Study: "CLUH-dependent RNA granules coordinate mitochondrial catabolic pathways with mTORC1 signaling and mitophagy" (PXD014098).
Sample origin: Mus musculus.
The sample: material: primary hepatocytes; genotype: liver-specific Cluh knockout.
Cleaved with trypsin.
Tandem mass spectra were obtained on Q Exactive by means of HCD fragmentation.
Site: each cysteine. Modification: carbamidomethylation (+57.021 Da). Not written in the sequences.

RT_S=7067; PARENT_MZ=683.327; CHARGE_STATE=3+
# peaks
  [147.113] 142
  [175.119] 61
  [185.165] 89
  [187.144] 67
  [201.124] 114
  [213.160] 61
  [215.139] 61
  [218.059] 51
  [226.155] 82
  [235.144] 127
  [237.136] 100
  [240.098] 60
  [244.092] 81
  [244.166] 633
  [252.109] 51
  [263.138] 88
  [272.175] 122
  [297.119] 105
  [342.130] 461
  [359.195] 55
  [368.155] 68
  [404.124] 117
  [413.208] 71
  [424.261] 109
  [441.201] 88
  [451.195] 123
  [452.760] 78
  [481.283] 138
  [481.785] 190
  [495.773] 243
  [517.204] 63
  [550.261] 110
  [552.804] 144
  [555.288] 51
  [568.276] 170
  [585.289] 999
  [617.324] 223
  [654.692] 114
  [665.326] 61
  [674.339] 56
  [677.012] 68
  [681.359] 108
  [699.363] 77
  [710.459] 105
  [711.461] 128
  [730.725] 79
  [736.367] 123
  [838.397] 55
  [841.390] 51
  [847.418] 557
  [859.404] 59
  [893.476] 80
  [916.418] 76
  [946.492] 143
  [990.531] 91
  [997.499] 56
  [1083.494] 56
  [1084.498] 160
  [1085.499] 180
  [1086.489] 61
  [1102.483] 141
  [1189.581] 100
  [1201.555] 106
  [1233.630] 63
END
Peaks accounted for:
  147.113 y(1) +K
  244.166 y(2) +P
  359.195 y(3) +D
  585.289 y(5) +PE
  847.418 y(7) +YV
  946.492 y(8) +V
  1189.581 y(11) +GGE
  699.363 b(7)
  859.404 b(8) +C
  916.418 b(9) +G
  1102.483 b(11) +GE
  1201.555 b(12) +V
  226.155 y(2)-H2O
  240.098 b(2)-H2O
  297.119 b(3)-H2O
  368.155 b(4)-H2O
  568.276 b(6)-H2O
  681.359 b(7)-H2O
  841.390 b(8)-H2O
  185.165 internal-VL-CO
  201.124 internal-TV
  213.160 internal-VL
  218.059 internal-CG
  235.144 internal-VY-CO
  244.092 internal-GGE
  263.138 internal-VY
  342.130 internal-PED
  404.124 internal-CGGE
  441.201 internal-VPED
Candidates:
  EQGATVLCGGEVYVPEDPK (confidence 99%)
Modified residues: only the fixed ones; Monoisotopic mass: 2046.9568 Da; Backbone bonds with an ion: 9 of 18; From protein: 4-trimethylaminobutyraldehyde dehydrogenase (Aldh9a1, Q9JLJ2); Residues: 348-366; Neutral mass: 2046.959 Da